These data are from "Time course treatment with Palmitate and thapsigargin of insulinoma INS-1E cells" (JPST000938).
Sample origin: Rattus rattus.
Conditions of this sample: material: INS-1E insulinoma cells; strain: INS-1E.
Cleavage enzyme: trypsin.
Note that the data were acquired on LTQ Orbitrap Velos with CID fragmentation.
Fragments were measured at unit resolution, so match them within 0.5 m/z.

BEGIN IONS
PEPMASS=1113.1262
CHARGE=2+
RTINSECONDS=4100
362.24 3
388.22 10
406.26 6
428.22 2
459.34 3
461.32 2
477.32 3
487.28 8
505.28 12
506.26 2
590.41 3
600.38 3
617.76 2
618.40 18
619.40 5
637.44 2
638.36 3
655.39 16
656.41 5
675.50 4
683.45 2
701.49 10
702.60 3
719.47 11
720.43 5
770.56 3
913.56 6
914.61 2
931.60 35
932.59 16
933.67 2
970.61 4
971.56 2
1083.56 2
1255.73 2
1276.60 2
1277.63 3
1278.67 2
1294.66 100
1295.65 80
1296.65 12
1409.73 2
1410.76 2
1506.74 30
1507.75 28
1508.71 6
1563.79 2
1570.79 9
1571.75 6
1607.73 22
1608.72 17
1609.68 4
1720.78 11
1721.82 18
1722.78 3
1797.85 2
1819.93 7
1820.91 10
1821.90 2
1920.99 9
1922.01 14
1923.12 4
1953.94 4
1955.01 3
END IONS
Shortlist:
1. (itraq8)-TVITPDPNLSIDQVGVPR: 0.99
Elemental formula: C91[13C]7H165N26[15N]O31; Calculated mass: 2224.2370 Da; Precursor error: +0.4 ppm; Bonds covered: 12 of 17; Measured neutral mass: 2224.238 Da; Residues the ladder does not order: P7-N8, S10-I11, Q13-V14, G15-V16, P17-R18
Interpreted peaks: 428.22 (y4) | 655.39 (y6) | 770.56 (y7) | 970.61 (y9) | 1083.56 (y10) | 1294.66 (y12) | 1409.73 (y13) | 1506.74 (y14) | 1607.73 (y15) | 1720.78 (y16) | 1819.93 (y17) | 406.26 (b1) | 505.28 (b2) | 618.40 (b3) | 719.47 (b4) | 931.60 (b6) | 1255.73 (b9) | 1570.79 (b12) | 1797.85 (b14) | 1953.94 (b16) | 638.36 (y6-NH3) | 1276.60 (y12-H2O) | 1277.63 (y12-NH3) | 487.28 (b2-H2O) | 600.38 (b3-H2O) | 701.49 (b4-H2O) | 913.56 (b6-H2O) | 477.32 (a2) | 590.41 (a3) | 506.26 (b2 iso1) | 619.40 (b3 iso1) | 656.41 (y6 iso1) | 702.60 (b4-H2O iso1) | 720.43 (b4 iso1) | 914.61 (b6-H2O iso1) | 932.59 (b6 iso1) | 971.56 (y9 iso1) | 1278.67 (y12-NH3 iso1) | 1295.65 (y12 iso1) | 1410.76 (y13 iso1) | 1507.75 (y14 iso1) | 1571.75 (b12 iso1) | 1608.72 (y15 iso1) | 1820.91 (y17 iso1) | 1955.01 (b16 iso1)